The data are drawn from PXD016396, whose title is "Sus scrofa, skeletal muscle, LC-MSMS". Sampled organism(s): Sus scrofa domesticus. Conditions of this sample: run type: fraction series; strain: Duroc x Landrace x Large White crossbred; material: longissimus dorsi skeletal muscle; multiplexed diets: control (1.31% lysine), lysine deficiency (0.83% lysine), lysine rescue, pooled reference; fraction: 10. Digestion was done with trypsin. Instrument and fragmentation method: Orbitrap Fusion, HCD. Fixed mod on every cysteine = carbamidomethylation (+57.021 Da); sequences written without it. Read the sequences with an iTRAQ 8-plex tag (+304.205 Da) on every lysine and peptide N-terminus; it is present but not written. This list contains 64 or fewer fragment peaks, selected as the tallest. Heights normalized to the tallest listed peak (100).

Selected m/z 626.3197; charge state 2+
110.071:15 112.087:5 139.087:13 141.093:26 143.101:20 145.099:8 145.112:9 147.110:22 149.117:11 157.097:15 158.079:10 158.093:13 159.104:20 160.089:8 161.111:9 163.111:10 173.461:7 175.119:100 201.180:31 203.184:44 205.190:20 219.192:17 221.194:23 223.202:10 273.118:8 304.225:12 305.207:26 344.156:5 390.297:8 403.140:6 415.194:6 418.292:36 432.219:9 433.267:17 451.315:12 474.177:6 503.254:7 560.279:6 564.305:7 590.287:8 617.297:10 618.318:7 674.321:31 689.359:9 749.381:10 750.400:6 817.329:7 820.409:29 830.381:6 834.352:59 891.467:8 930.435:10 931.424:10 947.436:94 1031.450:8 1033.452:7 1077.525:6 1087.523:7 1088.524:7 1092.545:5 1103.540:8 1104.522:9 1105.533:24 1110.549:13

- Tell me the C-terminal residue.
  Arginine, symbol R.

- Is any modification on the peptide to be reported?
  Nope.

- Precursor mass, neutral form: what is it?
  By the relation M = (m/z − 1.00728) × 2, M is 1250.625 Da.

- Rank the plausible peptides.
  - LCGGGAAADR (very high, 99%)

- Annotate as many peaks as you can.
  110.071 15 none
112.087 5 imm. R-NH3
139.087 13 none
141.093 26 none
143.101 20 none
145.099 8 none
145.112 9 none
147.110 22 none
149.117 11 none
157.097 15 none
158.079 10 none
158.093 13 y_1-NH3
159.104 20 none
160.089 8 none
161.111 9 none
163.111 10 none
173.461 7 none
175.119 100 y_1
201.180 31 none
203.184 44 none
205.190 20 none
219.192 17 none
221.194 23 none
223.202 10 none
273.118 8 y_2-NH3
304.225 12 none
305.207 26 none
344.156 5 y_3-NH3
390.297 8 a_1
403.140 6 none
415.194 6 y_4-NH3
418.292 36 b_1
432.219 9 y_4
433.267 17 none
451.315 12 none
474.177 6 none
503.254 7 y_5
560.279 6 y_6
564.305 7 none
590.287 8 none
617.297 10 y_7
618.318 7 none
674.321 31 y_8
689.359 9 none
749.381 10 b_5
750.400 6 none
817.329 7 y_9-NH3
820.409 29 none
830.381 6 none
834.352 59 y_9
891.467 8 b_7
930.435 10 none
931.424 10 none
947.436 94 none
1031.450 8 none
1033.452 7 none
1077.525 6 b_9
1087.523 7 none
1088.524 7 none
1092.545 5 none
1103.540 8 none
1104.522 9 none
1105.533 24 none
1110.549 13 none